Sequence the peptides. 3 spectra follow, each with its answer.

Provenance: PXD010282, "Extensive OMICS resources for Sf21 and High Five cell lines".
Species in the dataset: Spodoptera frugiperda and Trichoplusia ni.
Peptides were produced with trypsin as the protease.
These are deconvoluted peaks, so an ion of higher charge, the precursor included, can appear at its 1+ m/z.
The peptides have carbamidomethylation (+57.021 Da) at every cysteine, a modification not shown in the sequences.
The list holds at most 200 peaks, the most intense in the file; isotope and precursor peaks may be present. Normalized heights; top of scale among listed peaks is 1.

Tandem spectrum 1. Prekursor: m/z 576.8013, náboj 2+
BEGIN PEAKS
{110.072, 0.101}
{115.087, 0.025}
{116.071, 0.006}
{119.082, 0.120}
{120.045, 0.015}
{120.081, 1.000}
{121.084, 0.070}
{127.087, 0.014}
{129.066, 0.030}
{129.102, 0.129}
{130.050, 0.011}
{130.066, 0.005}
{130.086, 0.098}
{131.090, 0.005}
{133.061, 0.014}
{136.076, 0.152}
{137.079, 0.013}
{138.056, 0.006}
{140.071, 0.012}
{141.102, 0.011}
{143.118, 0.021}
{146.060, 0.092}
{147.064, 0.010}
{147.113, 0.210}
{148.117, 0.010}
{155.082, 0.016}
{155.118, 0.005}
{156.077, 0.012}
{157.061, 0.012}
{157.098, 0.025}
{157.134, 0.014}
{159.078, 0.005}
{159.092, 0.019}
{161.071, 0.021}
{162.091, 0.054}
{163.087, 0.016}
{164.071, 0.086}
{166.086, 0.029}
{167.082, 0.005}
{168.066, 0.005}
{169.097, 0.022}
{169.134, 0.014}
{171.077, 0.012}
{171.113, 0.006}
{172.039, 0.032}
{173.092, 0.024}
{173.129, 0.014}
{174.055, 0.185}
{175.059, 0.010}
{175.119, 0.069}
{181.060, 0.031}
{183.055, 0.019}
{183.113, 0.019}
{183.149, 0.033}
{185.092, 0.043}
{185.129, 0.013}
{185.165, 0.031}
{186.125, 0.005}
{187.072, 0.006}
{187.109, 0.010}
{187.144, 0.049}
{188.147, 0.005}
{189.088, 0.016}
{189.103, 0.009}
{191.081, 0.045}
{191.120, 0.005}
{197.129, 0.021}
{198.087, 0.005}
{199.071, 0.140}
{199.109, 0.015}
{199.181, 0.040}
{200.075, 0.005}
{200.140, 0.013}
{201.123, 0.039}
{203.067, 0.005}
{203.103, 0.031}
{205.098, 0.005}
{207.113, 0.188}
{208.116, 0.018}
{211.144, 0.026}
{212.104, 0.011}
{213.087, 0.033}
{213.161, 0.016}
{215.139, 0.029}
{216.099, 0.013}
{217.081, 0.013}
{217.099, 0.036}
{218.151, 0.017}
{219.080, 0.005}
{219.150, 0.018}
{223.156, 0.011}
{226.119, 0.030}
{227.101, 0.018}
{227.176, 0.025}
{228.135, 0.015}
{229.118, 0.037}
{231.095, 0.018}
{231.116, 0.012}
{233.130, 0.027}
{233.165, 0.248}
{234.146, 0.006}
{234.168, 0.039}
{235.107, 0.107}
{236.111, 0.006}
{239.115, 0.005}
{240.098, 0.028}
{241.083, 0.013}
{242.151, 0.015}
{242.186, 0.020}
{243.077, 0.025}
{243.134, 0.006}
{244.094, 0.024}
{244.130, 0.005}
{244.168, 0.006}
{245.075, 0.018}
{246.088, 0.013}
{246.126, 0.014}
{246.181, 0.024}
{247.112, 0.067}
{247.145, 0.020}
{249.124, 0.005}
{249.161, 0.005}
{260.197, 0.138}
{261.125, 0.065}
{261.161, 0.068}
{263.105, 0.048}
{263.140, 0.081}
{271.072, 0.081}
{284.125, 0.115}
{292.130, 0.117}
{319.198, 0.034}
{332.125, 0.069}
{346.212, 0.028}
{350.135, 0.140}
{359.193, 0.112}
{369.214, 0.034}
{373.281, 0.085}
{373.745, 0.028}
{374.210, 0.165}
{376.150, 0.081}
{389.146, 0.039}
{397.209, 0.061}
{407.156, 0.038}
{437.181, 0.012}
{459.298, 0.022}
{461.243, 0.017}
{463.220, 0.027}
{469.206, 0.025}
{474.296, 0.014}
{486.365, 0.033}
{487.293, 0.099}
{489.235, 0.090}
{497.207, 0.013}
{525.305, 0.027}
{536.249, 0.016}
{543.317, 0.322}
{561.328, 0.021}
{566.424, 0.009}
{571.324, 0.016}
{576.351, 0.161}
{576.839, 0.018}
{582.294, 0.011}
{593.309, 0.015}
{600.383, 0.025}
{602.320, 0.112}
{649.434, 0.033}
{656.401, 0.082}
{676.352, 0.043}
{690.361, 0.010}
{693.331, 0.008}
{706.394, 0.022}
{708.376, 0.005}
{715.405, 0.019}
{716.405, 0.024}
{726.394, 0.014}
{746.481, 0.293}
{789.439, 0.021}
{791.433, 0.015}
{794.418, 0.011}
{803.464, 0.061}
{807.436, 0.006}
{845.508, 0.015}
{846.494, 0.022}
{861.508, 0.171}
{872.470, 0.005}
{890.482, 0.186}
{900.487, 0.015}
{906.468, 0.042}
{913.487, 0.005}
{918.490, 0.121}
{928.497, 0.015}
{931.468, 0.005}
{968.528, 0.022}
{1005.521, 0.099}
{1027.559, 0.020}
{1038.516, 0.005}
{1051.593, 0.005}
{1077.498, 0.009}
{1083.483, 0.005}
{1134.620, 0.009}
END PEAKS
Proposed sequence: FSDFLPADLK
Reliability: 0.99
Monoisotopic mass: 1151.5863 Da | Precursor error: +1.5 ppm | Observed mass: 1151.588 Da
Peak annotations: 120.081: imm F, 121.084: imm F iso1, 129.102: y1-H2O, 130.086: y1-NH3, 131.090: y1-NH3 iso1, 147.113: y1, 148.117: y1 iso1, 207.113: a2, 208.116: a2 iso1, 217.099: b2-H2O, 235.107: b2, 236.111: b2 iso1, 242.186: y2-H2O, 260.197: y2, 284.125: internal-PAD, 332.125: b3-H2O, 350.135: b3, 397.209: internal-LPAD, 463.220: internal-SDFL, 469.206: a4, 497.207: b4, 525.305: y5-H2O, 543.317: y5, 656.401: y6, 803.464: y7, 900.487: y8-H2O, 918.490: y8, 1005.521: y9

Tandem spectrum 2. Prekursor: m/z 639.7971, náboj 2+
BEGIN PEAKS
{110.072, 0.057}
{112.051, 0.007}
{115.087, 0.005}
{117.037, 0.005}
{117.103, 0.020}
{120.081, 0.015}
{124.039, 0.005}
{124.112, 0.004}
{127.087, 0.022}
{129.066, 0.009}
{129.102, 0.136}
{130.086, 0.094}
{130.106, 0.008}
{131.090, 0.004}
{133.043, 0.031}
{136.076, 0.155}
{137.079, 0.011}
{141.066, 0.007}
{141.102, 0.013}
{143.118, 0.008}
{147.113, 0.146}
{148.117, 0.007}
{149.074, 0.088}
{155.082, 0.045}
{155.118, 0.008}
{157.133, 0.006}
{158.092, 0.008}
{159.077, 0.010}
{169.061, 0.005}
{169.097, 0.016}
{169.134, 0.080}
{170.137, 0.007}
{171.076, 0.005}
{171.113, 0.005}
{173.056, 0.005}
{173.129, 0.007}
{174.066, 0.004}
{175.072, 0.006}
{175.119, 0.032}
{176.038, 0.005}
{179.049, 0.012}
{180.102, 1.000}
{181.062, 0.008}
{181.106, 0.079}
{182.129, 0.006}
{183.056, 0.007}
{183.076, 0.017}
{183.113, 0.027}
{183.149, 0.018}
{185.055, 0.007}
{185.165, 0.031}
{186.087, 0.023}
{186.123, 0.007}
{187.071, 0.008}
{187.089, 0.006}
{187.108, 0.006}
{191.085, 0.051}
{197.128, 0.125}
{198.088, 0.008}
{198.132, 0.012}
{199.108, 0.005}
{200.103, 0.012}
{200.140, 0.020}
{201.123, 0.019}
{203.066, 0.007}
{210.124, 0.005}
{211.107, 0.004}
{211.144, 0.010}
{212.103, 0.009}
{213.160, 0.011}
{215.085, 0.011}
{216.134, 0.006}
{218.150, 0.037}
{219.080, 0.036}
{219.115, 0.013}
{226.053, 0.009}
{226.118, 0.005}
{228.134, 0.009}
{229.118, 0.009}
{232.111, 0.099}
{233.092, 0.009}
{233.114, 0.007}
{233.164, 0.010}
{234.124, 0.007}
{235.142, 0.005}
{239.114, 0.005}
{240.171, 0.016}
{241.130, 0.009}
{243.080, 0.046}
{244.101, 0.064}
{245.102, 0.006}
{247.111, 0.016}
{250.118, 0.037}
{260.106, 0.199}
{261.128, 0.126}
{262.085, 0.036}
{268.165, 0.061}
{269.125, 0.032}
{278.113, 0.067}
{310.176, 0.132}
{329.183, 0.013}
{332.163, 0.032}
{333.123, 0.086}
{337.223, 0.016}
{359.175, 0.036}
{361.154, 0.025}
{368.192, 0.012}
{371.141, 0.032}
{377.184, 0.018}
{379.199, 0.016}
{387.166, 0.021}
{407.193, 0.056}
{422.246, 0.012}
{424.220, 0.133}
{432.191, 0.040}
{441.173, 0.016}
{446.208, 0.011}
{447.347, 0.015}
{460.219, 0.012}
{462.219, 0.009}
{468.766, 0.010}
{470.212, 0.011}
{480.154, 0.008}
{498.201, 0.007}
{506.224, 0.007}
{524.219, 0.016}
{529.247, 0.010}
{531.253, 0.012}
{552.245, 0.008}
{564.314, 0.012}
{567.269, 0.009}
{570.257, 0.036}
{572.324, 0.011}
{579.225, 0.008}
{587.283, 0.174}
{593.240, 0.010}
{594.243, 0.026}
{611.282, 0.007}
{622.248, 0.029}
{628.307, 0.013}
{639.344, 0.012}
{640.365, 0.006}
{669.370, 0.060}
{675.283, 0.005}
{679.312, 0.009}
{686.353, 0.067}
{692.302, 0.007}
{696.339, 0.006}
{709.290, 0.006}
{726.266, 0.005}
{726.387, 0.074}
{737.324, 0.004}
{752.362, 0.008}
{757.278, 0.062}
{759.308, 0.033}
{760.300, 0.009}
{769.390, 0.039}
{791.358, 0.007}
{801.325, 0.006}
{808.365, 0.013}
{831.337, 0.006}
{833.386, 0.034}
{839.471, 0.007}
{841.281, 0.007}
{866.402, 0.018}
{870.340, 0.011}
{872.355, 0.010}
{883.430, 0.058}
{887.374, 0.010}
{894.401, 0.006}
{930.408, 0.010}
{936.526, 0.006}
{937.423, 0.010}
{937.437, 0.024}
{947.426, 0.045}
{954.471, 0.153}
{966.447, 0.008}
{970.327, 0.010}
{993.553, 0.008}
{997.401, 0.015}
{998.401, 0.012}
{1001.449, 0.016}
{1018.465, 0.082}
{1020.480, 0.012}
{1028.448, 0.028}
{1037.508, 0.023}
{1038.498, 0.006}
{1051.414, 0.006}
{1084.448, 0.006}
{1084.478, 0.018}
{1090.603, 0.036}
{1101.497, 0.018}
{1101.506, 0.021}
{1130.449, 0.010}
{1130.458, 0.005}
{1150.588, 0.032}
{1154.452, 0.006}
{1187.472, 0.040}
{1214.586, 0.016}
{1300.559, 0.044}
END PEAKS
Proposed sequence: LM[+15.9949]ANM[+15.9949]VYNYK
Reliability: 0.99
Monoisotopic mass: 1277.5784 Da | Precursor error: +1.0 ppm | Observed mass: 1277.580 Da
Peak annotations: 129.102: y1-H2O, 130.086: y1-NH3, 130.106: y1-H2O iso1, 131.090: y1-NH3 iso1, 136.076: imm Y, 137.079: imm Y iso1, 147.113: y1, 148.117: y1 iso1, 197.128: b2-CH4SO, 198.132: b2-CH4SO iso1, 261.128: b2, 268.165: b3-CH4SO, 310.176: y2, 332.163: b3, 333.123: internal-M[+15.9949]AN, 361.154: internal-NM[+15.9949]V, 377.184: internal-VYN, 407.193: y3-NH3, 424.220: y3, 432.191: internal-ANM[+15.9949]V, 446.208: b4, 524.219: internal-NM[+15.9949]VY, 529.247: b5-CH4SO, 570.257: y4-NH3, 587.283: y4, 593.240: b5, 675.283: b6-NH3, 686.353: y5, 769.390: y6-CH4SO, 833.386: y6, 883.430: y7-CH4SO, 930.408: y7-NH3, 947.426: y7, 954.471: y8-CH4SO, 1001.449: y8-NH3, 1018.465: y8, 1101.506: y9-CH4SO

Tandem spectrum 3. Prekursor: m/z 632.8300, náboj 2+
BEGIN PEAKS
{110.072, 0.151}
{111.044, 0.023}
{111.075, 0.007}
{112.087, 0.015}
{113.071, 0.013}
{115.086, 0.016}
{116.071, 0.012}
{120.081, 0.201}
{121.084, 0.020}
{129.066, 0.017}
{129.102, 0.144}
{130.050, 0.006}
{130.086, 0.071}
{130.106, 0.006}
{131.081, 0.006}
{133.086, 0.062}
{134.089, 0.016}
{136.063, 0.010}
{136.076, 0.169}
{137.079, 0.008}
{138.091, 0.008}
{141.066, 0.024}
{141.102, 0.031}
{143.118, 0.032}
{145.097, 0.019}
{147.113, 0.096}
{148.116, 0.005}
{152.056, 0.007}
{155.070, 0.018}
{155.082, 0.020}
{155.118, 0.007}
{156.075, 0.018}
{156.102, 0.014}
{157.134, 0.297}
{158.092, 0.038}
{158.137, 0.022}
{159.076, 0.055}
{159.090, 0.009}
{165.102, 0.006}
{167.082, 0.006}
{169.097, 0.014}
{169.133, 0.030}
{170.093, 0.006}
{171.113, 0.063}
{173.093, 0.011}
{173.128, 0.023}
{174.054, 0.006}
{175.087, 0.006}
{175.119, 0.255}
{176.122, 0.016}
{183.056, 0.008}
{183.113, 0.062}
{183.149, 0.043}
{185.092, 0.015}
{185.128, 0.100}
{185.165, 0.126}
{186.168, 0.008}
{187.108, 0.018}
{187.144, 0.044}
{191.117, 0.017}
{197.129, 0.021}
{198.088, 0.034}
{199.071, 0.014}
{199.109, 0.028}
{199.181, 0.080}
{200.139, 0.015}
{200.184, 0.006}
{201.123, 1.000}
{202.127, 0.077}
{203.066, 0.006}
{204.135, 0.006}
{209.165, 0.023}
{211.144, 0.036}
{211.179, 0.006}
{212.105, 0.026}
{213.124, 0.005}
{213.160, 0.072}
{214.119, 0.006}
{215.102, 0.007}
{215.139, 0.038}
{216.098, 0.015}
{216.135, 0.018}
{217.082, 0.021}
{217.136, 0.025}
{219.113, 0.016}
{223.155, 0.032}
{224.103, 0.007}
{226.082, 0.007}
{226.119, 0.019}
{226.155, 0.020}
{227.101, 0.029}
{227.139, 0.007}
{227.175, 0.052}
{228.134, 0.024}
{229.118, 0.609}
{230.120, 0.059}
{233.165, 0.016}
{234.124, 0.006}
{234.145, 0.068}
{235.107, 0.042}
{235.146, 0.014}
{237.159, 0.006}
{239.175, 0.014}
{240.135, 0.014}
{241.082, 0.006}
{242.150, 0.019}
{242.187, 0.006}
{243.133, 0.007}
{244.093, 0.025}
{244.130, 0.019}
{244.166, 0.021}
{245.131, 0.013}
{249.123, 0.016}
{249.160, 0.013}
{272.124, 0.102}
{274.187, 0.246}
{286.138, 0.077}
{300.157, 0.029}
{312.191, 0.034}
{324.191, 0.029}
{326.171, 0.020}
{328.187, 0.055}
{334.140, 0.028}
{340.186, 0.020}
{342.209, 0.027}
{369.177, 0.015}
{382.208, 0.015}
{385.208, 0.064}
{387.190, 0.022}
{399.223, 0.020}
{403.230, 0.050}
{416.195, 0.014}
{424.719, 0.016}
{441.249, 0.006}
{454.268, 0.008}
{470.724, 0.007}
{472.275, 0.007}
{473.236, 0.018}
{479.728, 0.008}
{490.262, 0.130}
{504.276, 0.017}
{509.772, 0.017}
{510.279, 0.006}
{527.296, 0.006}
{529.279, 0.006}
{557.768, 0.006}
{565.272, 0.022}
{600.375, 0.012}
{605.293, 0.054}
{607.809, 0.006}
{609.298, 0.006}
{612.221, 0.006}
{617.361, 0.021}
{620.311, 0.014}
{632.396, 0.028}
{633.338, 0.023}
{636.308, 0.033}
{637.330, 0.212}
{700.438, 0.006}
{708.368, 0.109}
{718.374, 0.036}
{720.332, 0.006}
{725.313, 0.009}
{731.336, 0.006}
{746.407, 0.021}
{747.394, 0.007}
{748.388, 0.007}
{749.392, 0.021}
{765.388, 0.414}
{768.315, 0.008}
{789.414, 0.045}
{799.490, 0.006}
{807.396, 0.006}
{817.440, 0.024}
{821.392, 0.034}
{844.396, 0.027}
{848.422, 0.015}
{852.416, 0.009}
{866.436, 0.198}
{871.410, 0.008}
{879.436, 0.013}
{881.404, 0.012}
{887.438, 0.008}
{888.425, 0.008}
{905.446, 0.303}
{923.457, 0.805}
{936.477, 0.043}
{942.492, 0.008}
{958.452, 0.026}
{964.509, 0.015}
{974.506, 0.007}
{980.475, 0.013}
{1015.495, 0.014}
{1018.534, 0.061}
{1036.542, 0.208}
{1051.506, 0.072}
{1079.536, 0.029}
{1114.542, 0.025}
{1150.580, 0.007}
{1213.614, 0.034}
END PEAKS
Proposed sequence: DLLGTGAFSEVR
Reliability: 0.99
Monoisotopic mass: 1263.6459 Da | Precursor error: -0.4 ppm | Observed mass: 1263.645 Da
Peak annotations: 112.087: imm R-NH3, 120.081: imm F, 121.084: imm F iso1, 129.066: internal-GA, 131.081: internal-GT-CO, 141.066: internal-GT-H2O, 143.118: internal-LG-CO, 158.092: y1-NH3, 159.076: internal-GT, 171.113: internal-LG, 175.119: y1, 176.122: y1 iso1, 191.117: internal-AF-CO, 198.088: internal-GTG-H2O, 199.071: internal-SE-H2O, 199.181: internal-LL-CO, 200.184: internal-LL-CO iso1, 201.123: a2, 202.127: a2 iso1, 216.098: internal-GTG, 217.082: internal-SE, 219.113: internal-AF, 227.175: internal-LL, 229.118: b2, 230.120: b2 iso1, 235.107: internal-FS, 274.187: y2, 324.191: b3-H2O, 399.223: b4, 403.230: y3, 424.719: y8-H2O++, 473.236: y4-NH3, 490.262: y4, 509.772: y10-H2O++, 637.330: y5, 708.368: y6, 765.388: y7, 848.422: y8-H2O, 866.436: y8, 905.446: y9-H2O, 923.457: y9, 1018.534: y10-H2O, 1036.542: y10